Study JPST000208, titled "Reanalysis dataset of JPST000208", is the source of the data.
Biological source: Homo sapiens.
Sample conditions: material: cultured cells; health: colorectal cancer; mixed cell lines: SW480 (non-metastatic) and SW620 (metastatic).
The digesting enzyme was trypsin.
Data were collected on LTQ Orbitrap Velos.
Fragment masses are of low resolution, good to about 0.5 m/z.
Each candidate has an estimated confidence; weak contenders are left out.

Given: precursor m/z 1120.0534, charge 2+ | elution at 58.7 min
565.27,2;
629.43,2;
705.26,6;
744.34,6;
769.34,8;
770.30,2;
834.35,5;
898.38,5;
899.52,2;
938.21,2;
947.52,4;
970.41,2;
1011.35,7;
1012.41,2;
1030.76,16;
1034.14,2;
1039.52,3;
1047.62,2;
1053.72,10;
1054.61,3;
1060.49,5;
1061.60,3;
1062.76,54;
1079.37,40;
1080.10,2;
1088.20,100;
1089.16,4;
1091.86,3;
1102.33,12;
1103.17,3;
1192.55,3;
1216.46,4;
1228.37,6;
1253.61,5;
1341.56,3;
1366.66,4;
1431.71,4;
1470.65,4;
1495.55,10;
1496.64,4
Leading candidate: DGKTLNDELEIIEGM(+15.99)KFDR - almost certain
Theoretical neutral mass: 2238.0838 Da
Mass error: +3.8 ppm
Bond coverage: 10 of 18
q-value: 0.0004
Protein match: 60 kDa heat shock protein, mitochondrial (HSPD1, P10809)
Protein positions: 203-221
Measured neutral mass: 2238.092 Da
Order not fixed by the main ion series: K3-N6, E10-I11, G14-M15, K16-R19
Fragment assignments: 1062.76 [y18++] | 1053.72 [y18-H2O++] | 1495.55 [y12] | 769.34 [y6] | 1011.35 [y8] | 744.34 [b7] | 898.38 [y7] | 1253.61 [y10] | 1470.65 [b13] | 1496.64 [y12 13C] | 1366.66 [y11] | 1341.56 [b12] | 899.52 [y7 13C] | 629.43 [b6] | 565.27 [y4] | 770.30 [y6 13C] | 1034.14 [y17++] | 1012.41 [y8 13C]